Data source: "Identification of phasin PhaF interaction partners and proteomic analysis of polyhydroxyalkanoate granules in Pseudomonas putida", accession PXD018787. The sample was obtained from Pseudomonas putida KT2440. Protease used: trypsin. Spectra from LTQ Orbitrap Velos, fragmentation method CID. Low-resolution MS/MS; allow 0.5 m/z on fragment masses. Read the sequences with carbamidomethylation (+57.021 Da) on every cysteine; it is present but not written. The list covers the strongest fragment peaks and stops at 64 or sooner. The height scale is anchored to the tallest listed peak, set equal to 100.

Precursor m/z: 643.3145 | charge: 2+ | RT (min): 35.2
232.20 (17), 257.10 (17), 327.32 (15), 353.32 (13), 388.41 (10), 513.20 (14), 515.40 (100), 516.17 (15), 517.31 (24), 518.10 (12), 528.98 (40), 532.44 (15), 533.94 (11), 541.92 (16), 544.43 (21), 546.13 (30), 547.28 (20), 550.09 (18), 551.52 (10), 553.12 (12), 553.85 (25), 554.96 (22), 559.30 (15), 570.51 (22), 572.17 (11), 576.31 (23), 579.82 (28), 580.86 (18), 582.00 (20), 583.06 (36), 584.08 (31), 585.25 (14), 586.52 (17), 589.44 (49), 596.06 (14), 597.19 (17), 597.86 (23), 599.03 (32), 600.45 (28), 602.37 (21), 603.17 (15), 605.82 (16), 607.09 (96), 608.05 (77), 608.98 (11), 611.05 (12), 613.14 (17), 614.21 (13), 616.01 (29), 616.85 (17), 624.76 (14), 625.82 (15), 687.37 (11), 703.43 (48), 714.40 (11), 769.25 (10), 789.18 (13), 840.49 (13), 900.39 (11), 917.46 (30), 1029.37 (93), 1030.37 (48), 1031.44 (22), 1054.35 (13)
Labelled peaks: 232.20: y2 +GR | 517.31: y4 +WV | 703.43: y6 +GE | 1029.37: y9 +PTQ | 515.40: y9^2+ | 257.10: b3 +AGQ | 583.06: b6 +PTQ | 769.25: b8 +GE | 1054.35: b10 +WV | 1030.37: y9 13C
Ranked matches:
#1 AGQPTQGEWVGR	high
Modifications: none
Molecular formula: C55H84N18O18
Mass error: -5.2 ppm
Cleavages seen: 4 of 11
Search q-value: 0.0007
Measured neutral mass: 1284.614 Da
Order not shown by the fragments: A1-Q3, P4-Q6, G7-E8, W9-V10, G11-R12